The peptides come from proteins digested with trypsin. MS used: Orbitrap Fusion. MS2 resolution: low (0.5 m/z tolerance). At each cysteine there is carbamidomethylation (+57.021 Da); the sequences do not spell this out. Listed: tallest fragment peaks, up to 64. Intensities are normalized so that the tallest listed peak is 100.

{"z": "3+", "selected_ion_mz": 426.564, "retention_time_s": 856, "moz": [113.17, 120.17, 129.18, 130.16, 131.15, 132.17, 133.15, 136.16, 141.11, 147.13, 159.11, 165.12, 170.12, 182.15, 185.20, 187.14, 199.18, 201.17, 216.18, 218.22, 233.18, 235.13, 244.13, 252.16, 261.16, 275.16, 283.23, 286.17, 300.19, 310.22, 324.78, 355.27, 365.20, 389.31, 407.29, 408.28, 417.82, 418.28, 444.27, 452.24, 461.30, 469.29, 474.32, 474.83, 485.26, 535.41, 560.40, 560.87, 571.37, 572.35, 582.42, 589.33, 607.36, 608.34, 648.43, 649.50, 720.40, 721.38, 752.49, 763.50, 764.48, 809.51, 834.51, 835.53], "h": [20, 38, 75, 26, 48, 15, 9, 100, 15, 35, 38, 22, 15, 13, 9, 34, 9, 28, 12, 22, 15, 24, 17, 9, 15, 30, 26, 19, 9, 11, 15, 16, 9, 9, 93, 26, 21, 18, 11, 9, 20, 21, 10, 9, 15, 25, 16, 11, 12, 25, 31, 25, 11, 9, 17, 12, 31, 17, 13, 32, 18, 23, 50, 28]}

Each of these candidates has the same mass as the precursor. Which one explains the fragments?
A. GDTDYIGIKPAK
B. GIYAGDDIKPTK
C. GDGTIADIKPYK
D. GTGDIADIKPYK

Choice D, GTGDIADIKPYK. Number of matched b and y ions: 4 for A, 2 for B, 11 for C and 14 for D.

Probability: 99%
Ion assignments: 129.18 (y1-H2O), 131.15 (a2), 136.16 (Y immonium), 141.11 (b2-H2O), 147.13 (y1), 159.11 (b2), 216.18 (b3), 310.22 (y2), 324.78 (y5 2+), 407.29 (y3), 408.28 (y3 13C), 417.82 (y7 2+), 444.27 (b5), 474.32 (y8 2+), 535.41 (y4), 560.40 (y10 2+), 648.43 (y5), 763.50 (y6), 764.48 (y6 13C), 834.51 (y7), 835.53 (y7 13C)